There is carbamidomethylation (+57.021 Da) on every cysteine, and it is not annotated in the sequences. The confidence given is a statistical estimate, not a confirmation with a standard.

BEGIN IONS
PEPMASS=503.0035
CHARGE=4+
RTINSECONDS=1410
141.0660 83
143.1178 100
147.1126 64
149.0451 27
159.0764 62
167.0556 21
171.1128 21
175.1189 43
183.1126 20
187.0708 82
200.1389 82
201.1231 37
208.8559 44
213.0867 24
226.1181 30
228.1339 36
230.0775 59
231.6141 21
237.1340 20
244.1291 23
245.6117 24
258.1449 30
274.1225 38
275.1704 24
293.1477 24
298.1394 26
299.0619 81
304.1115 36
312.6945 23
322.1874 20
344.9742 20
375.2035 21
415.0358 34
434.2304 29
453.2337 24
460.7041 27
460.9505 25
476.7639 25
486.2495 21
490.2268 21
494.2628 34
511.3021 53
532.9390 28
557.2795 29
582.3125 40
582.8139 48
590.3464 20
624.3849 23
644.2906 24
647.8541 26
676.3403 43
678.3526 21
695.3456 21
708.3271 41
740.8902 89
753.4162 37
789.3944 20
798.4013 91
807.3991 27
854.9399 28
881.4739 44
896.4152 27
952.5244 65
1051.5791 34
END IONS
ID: ADNLDGEDKVAQEIHVQK
P(correct): 99%
Lower-ranked matches: none
Calculated mass: 2007.9861 Da | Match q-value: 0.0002 | Observed mass: 2007.985 Da
Ion assignments: 147.11: y1 | 159.08: a2 | 187.07: b2 | 258.14: y2-17 | 275.17: y2 | 312.69: y5^2 | 476.76: y8^2 | 494.26: y13^3 | 511.30: y4 | 590.35: y10^2 | 624.38: y5 | 647.85: y11^2 | 740.89: y13^2 | 753.42: y6 | 789.39: y14-18^2 | 798.40: y14^2 | 854.94: y15^2 | 881.47: y7 | 952.52: y8 | 1051.58: y9

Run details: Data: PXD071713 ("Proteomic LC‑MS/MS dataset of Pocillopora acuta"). The sample analysed here came from Pocillopora acuta. Sample details: material: whole larvae (pool of 10); time: stage 4 settler. The peptides result from digestion with trypsin. Data were collected with HCD fragmentation on Q Exactive HF.